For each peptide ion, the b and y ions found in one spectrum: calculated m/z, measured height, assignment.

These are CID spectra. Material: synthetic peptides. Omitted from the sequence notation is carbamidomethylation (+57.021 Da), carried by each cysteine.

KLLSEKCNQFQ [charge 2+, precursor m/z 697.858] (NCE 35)
1266.6147(262) = y10|1248.6405(373) = b10|
1153.5306(555) = y9|1101.5721(454) = b9|
1040.4465(585) = y8|973.5135(232) = b8|
953.4146(182) = y7|859.4706(121) = b7|
824.3719(383) = y6|699.4399(10) = b6|
633.8110(242) = y10(2+)|624.8239(999) = b10(2+)|
577.2690(71) = y9(2+)|571.3450(434) = b5|
551.2897(212) = b9(2+)|536.2463(101) = y4|
520.7269(50) = y8(2+)|487.2604(61) = b8(2+)|
477.2109(20) = y7(2+)|442.3024(111) = b4|
430.2390(20) = b7(2+)|422.2034(40) = y3|
412.6896(30) = y6(2+)|355.2704(272) = b3|
294.1448(242) = y2|242.1863(91) = b2

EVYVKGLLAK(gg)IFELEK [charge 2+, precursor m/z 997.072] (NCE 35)
1847.0314(10) = b15|1717.9888(50) = b14|
1604.9047(70) = b13|1601.9625(30) = y13|
1502.8940(220) = y12|1475.8621(80) = b12|
1374.7991(999) = y11|1328.7937(110) = b11|
1317.7777(100) = y10|1215.7096(100) = b10|
1204.6936(310) = y9|1091.6095(350) = y8|
1020.5724(200) = y7|973.5717(140) = b9|
932.5508(230) = y15(2+)|924.0193(110) = b15(2+)|
902.5346(140) = b8|883.0165(250) = y14(2+)|
859.4980(20) = b14(2+)|802.9560(20) = b13(2+)|
801.4849(170) = y13(2+)|789.4505(150) = b7|
778.4345(190) = y6|751.9507(240) = y12(2+)|
738.4347(30) = b12(2+)|676.3665(40) = b6|
665.3505(140) = y5|659.3925(30) = y10(2+)|
619.3450(20) = b5|608.3585(10) = b10(2+)|
546.3084(10) = y8(2+)|518.2820(70) = y4|
491.2500(80) = b4|451.7709(10) = b8(2+)|
392.1816(130) = b3|389.2395(60) = y3

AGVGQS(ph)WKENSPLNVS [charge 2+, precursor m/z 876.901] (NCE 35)
1434.6414(30) = b13|1340.5883(60) = y11|
1321.5573(20) = b12|1224.5045(200) = b11|
1173.5898(70) = y10|1137.4724(110) = b10|
1023.4296(50) = b9|987.5106(70) = y9|
894.3870(30) = b8|859.4156(160) = y8|
841.3827(20) = y15(2+)|824.3799(999) = b15(2+)|
812.8719(70) = y14(2+)|774.8458(639) = b14(2+)|
766.2920(480) = b7|763.3378(70) = y13(2+)|
734.8270(20) = y12(2+)|730.3730(50) = y7|
717.8243(80) = b13(2+)|661.2823(40) = b12(2+)|
616.3301(90) = y6|612.7559(10) = b11(2+)|
529.2980(220) = y5|512.2184(10) = b9(2+)|
413.2143(40) = b5|319.1612(10) = y3

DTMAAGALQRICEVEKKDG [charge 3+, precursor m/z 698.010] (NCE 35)
1128.5830(10) = b11|1077.5245(20) = y9|
1015.4990(20) = b10|1008.9957(10) = b18(2+)|
964.4404(60) = y8|951.4822(80) = b17(2+)|
938.4744(390) = y17(2+)|887.4348(30) = b16(2+)|
872.9542(859) = y16(2+)|859.3978(10) = b9|
837.4356(909) = y15(2+)|823.3873(30) = b15(2+)|
804.4098(50) = y7|801.9171(999) = y14(2+)|
773.4063(160) = y13(2+)|758.8660(10) = b14(2+)|
737.8878(190) = y12(2+)|731.3392(30) = b8|
709.3318(20) = b13(2+)|681.3457(180) = y11(2+)|
675.3672(50) = y6|644.8105(20) = b12(2+)|
618.2552(60) = b7|617.3165(80) = y10(2+)|
576.2988(40) = y5|547.2181(30) = b6|
539.2659(20) = y9(2+)|508.2531(40) = b10(2+)|
490.1966(60) = b5|482.7238(10) = y8(2+)|
447.2562(50) = y4|419.1595(70) = b4|
402.7085(10) = y7(2+)|348.1224(40) = b3|
319.1612(30) = y3|288.6530(20) = y5(2+)|
217.0819(20) = b2

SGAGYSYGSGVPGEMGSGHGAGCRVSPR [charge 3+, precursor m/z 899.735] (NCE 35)
1241.5530(50) = y25(2+)|1213.5160(110) = b26(2+)|
1213.0422(90) = y24(2+)|1140.4956(10) = b13|
1131.5106(559) = y23(2+)|1087.9945(340) = y22(2+)|
1006.4629(599) = y21(2+)|986.4214(80) = b11|
977.9521(160) = y20(2+)|959.4839(10) = y9|
934.4362(200) = y19(2+)|933.8892(10) = b21(2+)|
887.3530(50) = b10|869.8599(60) = b19(2+)|
856.3912(999) = y17(2+)|831.4254(20) = y7|
830.3315(20) = b9|807.8648(20) = y16(2+)|
743.2995(20) = b8|714.8328(40) = y14(2+)|
686.2780(30) = b7|649.3126(30) = y13(2+)|
620.8018(10) = y12(2+)|577.2858(10) = y11(2+)|
523.2147(10) = b6|480.2456(20) = y9(2+)|
436.1827(20) = b5|272.1717(10) = y2

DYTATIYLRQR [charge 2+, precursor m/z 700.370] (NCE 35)
1225.6212(30) = b10|1097.5626(20) = b9|
949.5578(10) = y7|848.5101(10) = y6|
735.4260(30) = y5|642.8566(999) = y10(2+)|
572.3627(20) = y4|561.3250(40) = y9(2+)|
552.2300(10) = b5|510.8011(20) = y8(2+)|
475.2825(20) = y7(2+)|424.7587(20) = y6(2+)|
380.1452(20) = b3|303.1775(20) = y2|
279.0975(10) = b2

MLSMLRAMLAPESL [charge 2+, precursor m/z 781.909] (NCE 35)
1344.6836(10) = b12|1318.6858(20) = y12|
1118.5883(999) = b10|1100.6133(20) = y10|
1047.5511(529) = b9|987.5292(30) = y9|
934.4671(120) = b8|831.4280(20) = y8|
803.4266(20) = b7|760.3909(40) = y7|
732.3895(50) = b6|716.3885(120) = y13(2+)|
672.8455(60) = b12(2+)|659.8465(40) = y12(2+)|
629.3505(70) = y6|608.3242(10) = b11(2+)|
559.7978(20) = b10(2+)|516.2664(320) = y5|
445.2293(569) = y4

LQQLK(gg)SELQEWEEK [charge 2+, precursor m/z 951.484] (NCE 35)
1755.8549(40) = b13|1660.8177(70) = y12|
1626.8123(100) = b12|1532.7592(200) = y11|
1497.7697(150) = b11|1419.6750(390) = y10|
1311.6903(180) = b10|1182.6477(140) = b9|
1177.5371(999) = y9|1090.5051(220) = y8|
1054.5891(190) = b8|961.4625(190) = y7|
941.5051(70) = b7|894.9418(490) = y13(2+)|
878.4310(50) = b13(2+)|848.3785(280) = y6|
830.9125(250) = y12(2+)|813.9097(110) = b12(2+)|
812.4625(100) = b6|766.8832(30) = y11(2+)|
749.3884(10) = b11(2+)|725.4304(310) = b5|
720.3199(280) = y5|710.3412(40) = y10(2+)|
591.8275(40) = b9(2+)|591.2773(300) = y4|
483.2926(90) = b4|405.1980(70) = y3|
370.2085(120) = b3|276.1554(30) = y2

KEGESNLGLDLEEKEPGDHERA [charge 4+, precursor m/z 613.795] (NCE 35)
1414.6697(20) = b13|1285.6271(10) = b12|
1156.5845(20) = b11|1043.5004(160) = b10|
1038.4963(10) = y9|1004.9822(50) = y18(2+)|
970.9578(100) = b18(2+)|961.4661(40) = y17(2+)|
928.4734(90) = b9|913.4443(10) = b17(2+)|
910.4013(80) = y8|904.4447(100) = y16(2+)|
847.9026(699) = y15(2+)|836.4072(849) = b15(2+)|
819.3919(300) = y14(2+)|815.3893(260) = b8|
788.3752(30) = b21(3+)|781.3588(320) = y7|
775.3594(90) = y21(3+)|771.8859(80) = b14(2+)|
762.8499(999) = y13(2+)|758.3679(130) = b7|
736.3415(20) = b20(3+)|732.3452(160) = y20(3+)|
713.3381(30) = y19(3+)|707.8384(30) = b13(2+)|
705.3364(400) = y12(2+)|693.3273(30) = b19(3+)|
684.3060(100) = y6|670.3239(100) = y18(3+)|
648.7944(410) = y11(2+)|647.6410(30) = b18(3+)|
645.2839(190) = b6|643.3171(20) = b12(2+)|
641.3132(60) = y17(3+)|627.2845(50) = y5|
603.2989(70) = y16(3+)|590.2915(20) = b16(3+)|
584.2731(310) = y10(2+)|578.7958(110) = b11(2+)|
565.6042(200) = y15(3+)|557.9406(20) = b15(3+)|
546.5970(220) = y14(3+)|531.2409(30) = b5|
522.2538(70) = b10(2+)|519.7518(140) = y9(2+)|
512.2576(190) = y4|508.9023(280) = y13(3+)|
470.5600(400) = y12(3+)|464.7404(40) = b9(2+)|
455.7043(20) = y8(2+)|444.2089(40) = b4|
432.8654(30) = y11(3+)|408.1983(30) = b8(2+)|
391.1830(849) = y7(2+)|379.6876(30) = b7(2+)|
375.1987(50) = y3|346.8369(40) = y9(3+)|
342.6566(20) = y6(2+)|315.1663(20) = b3|
314.1459(20) = y5(2+)|258.1448(30) = b2|
256.6324(90) = y4(2+)|246.1561(30) = y2|
228.7735(20) = y6(3+)|222.6081(10) = b4(2+)